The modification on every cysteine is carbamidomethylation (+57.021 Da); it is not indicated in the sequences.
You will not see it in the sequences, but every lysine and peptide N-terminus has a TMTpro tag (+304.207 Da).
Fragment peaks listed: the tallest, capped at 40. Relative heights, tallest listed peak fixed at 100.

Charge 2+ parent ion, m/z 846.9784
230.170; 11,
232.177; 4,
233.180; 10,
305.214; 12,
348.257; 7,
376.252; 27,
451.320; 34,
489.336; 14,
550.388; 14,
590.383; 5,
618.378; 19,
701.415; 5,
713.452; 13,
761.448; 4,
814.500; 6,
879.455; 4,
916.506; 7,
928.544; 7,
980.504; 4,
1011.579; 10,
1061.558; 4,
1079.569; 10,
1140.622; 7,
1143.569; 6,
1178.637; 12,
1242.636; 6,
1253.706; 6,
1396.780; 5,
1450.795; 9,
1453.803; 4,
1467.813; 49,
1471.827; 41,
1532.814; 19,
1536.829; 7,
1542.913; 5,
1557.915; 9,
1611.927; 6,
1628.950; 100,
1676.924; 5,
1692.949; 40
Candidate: ALEM(ox)NTYVK
Reliability: very high
Formula: C63[13C]14H127N13[15N]4O22S | Theoretical neutral mass: 1691.9413 Da | Intensity explained: 48% | Backbone bonds with an ion: 8 of 8 | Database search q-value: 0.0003 | Measured neutral mass: 1691.942 Da | Order not shown by the fragments: none
Peak assignments:
y1: 451.320
y2: 550.388
y3: 713.452
y4: 814.500
y5: 928.544
b1: 376.252
b2: 489.336
b3: 618.378
b5: 879.455
b6: 980.504
b7: 1143.569
b8: 1242.636
y6-CH4SO: 1011.579
y7-CH4SO: 1140.622
y8-CH4SO: 1253.706
b4-CH4SO: 701.415
b6-CH4SO: 916.506
b7-CH4SO: 1079.569
b8-CH4SO: 1178.637
a1: 348.257
a3: 590.383
prec: 1692.949
whole tag: 305.214

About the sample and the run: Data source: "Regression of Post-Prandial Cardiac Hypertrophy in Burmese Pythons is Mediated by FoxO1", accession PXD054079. Sample species: Python bivittatus. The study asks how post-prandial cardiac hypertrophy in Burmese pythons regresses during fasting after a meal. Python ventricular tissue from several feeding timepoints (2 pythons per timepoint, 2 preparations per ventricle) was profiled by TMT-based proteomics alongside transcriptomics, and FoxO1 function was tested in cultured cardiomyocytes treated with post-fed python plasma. Sample details: material: heart ventricle tissue; mixed: pooled feeding timepoints (TMT multiplex). Proteins were digested with trypsin. The instrument was Q Exactive HF-X. Where isotope peaks gave a fragment's charge, it was converted to its singly charged m/z.